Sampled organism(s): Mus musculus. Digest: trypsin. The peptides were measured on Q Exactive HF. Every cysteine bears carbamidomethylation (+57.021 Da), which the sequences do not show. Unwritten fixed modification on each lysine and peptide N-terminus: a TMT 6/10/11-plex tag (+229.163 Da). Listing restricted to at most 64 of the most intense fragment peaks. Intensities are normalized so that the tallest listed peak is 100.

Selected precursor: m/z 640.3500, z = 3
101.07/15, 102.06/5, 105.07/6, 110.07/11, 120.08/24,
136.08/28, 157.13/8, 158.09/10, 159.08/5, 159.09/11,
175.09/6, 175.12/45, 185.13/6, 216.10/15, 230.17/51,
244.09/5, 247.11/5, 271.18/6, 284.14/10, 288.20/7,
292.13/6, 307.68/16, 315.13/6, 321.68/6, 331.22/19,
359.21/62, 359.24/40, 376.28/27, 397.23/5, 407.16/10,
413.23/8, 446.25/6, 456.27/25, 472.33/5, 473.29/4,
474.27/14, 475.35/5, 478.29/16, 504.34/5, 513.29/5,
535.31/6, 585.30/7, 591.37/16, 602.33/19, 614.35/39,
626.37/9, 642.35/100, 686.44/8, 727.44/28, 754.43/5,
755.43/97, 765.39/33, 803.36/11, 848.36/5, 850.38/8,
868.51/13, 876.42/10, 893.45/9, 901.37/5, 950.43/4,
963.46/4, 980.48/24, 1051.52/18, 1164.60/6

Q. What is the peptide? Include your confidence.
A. {"EPWLLASQYQDAIR": "99%"}

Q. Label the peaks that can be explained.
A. {"y1": 175.12, "y2": 288.20, "y3": 359.24, "y4": 474.27, "y5": 602.33, "y6": 765.39, "y7": 893.45, "y8": 980.48, "y9": 1051.52, "y10": 1164.60, "b1": 359.21, "b2": 456.27, "b3": 642.35, "b4": 755.43, "b5": 868.51, "y1-NH3": 158.09, "y2-NH3": 271.18, "y5-NH3": 585.30, "y7-NH3": 876.42, "y8-NH3": 963.46, "a1": 331.22, "a3": 614.35, "a4": 727.44, "internal LA-CO": 157.13, "internal AS": 159.08, "internal LA": 185.13, "internal SQ": 216.10, "internal QD": 244.09, "internal PW": 284.14, "internal QY": 292.13, "internal QDA": 315.13, "internal PWL": 397.23, "internal YQD": 407.16, "imm(Q)": 101.07, "imm(E)": 102.06, "imm(Y)": 136.08, "imm(W)": 159.09, "tag ion": 230.17}

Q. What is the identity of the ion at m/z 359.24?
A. m/z 359.24 represents y3, namely the last 3 residues (AIR), charge 1+.

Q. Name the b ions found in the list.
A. b1, b2, b3, b4 and b5.

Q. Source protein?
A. Neutral alpha-glucosidase AB (Ganab, Q8BHN3), residues 685 to 698.